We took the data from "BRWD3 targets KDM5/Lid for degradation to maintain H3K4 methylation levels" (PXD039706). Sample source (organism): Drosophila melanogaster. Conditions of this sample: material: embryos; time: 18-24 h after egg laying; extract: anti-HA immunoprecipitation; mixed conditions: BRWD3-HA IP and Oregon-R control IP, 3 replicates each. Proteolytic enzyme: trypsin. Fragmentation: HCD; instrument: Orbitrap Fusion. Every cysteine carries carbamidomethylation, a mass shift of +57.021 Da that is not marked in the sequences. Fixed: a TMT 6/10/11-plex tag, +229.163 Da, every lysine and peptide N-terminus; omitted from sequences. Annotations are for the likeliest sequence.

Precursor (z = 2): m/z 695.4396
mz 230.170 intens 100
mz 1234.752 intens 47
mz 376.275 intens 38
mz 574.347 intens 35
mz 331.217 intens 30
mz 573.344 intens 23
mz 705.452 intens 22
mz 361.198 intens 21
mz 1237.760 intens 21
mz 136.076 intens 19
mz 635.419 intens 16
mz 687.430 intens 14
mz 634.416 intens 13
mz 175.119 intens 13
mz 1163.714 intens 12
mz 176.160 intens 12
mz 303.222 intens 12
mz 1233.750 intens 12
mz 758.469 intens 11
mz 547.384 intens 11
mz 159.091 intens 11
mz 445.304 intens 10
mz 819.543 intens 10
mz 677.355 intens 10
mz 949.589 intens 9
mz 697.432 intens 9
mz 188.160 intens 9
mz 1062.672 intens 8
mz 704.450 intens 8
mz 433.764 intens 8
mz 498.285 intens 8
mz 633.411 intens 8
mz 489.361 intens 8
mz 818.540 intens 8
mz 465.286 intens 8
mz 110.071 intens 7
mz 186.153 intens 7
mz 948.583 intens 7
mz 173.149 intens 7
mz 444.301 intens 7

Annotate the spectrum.
376.28,y1
489.36,y2
633.41,y4
704.45,y5
331.22,b1
444.30,b2
573.34,b3
303.22,a1
230.17,intact tag

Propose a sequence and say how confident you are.
1. TIEIASGLK (very strong)

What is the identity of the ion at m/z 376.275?
At m/z 376.275 the ion is y1, which denotes the last residue (K), charge 1+.